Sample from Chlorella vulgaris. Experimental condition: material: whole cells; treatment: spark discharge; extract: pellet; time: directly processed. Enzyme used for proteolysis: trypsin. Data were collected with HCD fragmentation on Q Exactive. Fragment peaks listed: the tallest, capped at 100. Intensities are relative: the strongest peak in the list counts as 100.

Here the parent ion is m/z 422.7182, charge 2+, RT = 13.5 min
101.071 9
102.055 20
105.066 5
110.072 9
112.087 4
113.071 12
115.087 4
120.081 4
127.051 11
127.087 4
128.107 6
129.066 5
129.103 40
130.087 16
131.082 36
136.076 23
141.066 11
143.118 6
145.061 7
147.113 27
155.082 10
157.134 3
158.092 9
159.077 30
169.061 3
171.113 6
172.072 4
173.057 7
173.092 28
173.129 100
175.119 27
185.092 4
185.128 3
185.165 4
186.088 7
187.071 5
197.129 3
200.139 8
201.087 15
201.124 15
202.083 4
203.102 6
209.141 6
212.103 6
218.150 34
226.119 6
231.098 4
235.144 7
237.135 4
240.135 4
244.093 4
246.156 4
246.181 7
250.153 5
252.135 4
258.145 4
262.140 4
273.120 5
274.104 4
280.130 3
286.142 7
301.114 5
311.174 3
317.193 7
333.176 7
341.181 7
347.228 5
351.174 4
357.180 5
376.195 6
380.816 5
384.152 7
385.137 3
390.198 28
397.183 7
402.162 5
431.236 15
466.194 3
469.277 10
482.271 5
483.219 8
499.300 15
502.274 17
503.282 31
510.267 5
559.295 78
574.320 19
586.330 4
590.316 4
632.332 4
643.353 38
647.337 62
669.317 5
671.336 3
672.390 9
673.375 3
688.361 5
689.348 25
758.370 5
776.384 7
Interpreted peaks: 112.09 -> immonium R-NH3; 145.06 -> a2; 158.09 -> y1-NH3; 173.06 -> b2; 175.12 -> y1; 246.16 -> y2; 258.15 -> a3; 286.14 -> b3; 317.19 -> y3; 431.24 -> y4; 502.27 -> y5; 559.30 -> y6
Match: GDLGANAAR (99%)
Modifications: none
Chemical formula: C33H57N13O13
Intensity explained: 16%
Bonds covered: 7 of 8
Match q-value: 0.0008
Protein match: DUF1499 domain-containing protein (D9Q98_001253, A0A9D4Z3D5)
Location: 125-133
Species: Chlorella vulgaris
Stretches of unproven order: G1-D2
Probable co-eluting peptide: AEGSPNLR, 2+, precursor 422.22. Ions: 201.09 -> b2; 499.30 -> y4; 586.33 -> y5; 643.35 -> y6; 669.32 -> b7